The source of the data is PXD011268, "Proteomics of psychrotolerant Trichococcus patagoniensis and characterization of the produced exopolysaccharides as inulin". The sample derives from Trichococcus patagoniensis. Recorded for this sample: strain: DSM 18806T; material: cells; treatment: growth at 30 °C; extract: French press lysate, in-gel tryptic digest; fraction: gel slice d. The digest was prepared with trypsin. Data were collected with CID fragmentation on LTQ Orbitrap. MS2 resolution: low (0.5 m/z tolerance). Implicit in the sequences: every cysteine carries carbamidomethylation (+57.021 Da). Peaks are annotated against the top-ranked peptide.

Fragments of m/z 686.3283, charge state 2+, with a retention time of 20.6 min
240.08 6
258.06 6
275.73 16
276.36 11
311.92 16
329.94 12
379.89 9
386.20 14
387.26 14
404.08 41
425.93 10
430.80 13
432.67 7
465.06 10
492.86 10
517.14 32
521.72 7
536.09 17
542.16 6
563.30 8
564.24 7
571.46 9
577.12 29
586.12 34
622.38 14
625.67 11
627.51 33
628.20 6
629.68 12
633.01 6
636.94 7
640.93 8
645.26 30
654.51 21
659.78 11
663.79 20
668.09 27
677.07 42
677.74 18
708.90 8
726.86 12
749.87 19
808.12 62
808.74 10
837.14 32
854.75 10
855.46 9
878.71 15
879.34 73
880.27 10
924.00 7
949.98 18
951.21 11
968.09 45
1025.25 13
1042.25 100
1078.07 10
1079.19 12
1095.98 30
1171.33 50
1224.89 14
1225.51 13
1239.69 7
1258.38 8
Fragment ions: 258.06 [y2-H2O], 275.73 [y2], 311.92 [b3-H2O], 329.94 [b3], 404.08 [y3], 465.06 [a4], 492.86 [b4], 517.14 [y4], 521.72 [y8(2+)], 586.12 [y9(2+)], 628.20 [y5-NH3], 629.68 [y10(2+)], 645.26 [y5], 677.07 [prec-H2O(2+)], 808.12 [y6], 837.14 [b7-H2O], 879.34 [y7], 880.27 [y7 iso1], 968.09 [b8], 1025.25 [y8-NH3], 1042.25 [y8], 1079.19 [b9-NH3], 1171.33 [y9], 1225.51 [b10], 1258.38 [y10]
ID: LSEYAM(diox)QLQEK, 0.90
Mods: dioxidation on M6
Monoisotopic mass: 1370.6388 Da
Error: +2.4 ppm
Intensity explained: 57%
Backbone bonds with an ion: 10 of 10
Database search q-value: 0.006
Protein match: Small ribosomal subunit protein uS4 (rpsD, A0A2T5IR70)
Location: 44-54
Organism: Trichococcus patagoniensis
Neutral mass: 1370.642 Da